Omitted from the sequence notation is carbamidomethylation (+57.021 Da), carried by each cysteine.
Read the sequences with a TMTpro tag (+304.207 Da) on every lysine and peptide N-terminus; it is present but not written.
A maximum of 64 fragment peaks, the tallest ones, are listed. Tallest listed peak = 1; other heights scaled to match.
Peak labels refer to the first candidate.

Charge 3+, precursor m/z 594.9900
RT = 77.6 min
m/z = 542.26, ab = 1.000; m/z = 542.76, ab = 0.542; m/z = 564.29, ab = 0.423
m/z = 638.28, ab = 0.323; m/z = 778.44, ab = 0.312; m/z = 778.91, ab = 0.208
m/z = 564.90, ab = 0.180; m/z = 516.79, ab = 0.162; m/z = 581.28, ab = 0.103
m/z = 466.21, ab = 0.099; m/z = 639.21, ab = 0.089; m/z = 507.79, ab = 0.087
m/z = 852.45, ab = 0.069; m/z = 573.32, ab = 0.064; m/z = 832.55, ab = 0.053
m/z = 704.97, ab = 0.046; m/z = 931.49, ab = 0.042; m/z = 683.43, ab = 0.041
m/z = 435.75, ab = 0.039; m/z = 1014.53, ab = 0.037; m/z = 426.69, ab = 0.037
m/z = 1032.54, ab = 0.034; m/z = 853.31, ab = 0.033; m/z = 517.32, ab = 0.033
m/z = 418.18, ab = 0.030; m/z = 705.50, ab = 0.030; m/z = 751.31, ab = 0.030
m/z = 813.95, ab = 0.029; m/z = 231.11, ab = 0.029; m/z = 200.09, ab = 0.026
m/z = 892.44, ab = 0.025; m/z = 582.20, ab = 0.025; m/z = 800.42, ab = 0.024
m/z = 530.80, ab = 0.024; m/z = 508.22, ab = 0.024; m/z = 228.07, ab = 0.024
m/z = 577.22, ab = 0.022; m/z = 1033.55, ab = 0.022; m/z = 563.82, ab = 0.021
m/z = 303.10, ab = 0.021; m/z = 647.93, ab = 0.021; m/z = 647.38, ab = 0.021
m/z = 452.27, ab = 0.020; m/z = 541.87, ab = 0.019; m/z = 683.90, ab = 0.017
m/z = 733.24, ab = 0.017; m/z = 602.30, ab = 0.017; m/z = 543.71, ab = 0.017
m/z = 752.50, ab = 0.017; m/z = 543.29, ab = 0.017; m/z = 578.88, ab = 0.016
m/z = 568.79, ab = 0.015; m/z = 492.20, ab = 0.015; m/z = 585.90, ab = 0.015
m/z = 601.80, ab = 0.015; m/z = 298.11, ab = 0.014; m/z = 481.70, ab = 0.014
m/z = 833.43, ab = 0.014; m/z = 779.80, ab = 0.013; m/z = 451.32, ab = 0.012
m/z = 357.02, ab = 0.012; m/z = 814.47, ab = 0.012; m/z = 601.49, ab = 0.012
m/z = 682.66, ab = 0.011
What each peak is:
564.29  b8-H2O++
638.28  y5
516.79  b7++
581.28  y4
466.21  b6++
639.21  y5 13C
507.79  b7-H2O++
852.45  y7
573.32  b8++
832.55  b5
931.49  b6
1014.53  b7-H2O
426.69  y7++
1032.54  b7
853.31  y7 13C
751.31  y6
582.20  y4 13C
1033.55  b7 13C
303.10  y2
752.50  y6 13C
833.43  b5 13C
Best match: LIADDVTLGYDQR
Chance of being right: 0.99
Mods: only the fixed ones
Intensity explained: 37%
Bonds covered: 6 of 12
Species: Streptomyces formicae
Precursor neutral mass: 1781.948 Da

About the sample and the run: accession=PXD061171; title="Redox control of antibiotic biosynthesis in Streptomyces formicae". Species: Streptomyces formicae. The peptides come from proteins digested with trypsin. How were the spectra acquired? On Orbitrap Eclipse, using CID. Fragment masses are of low resolution, good to about 0.5 m/z.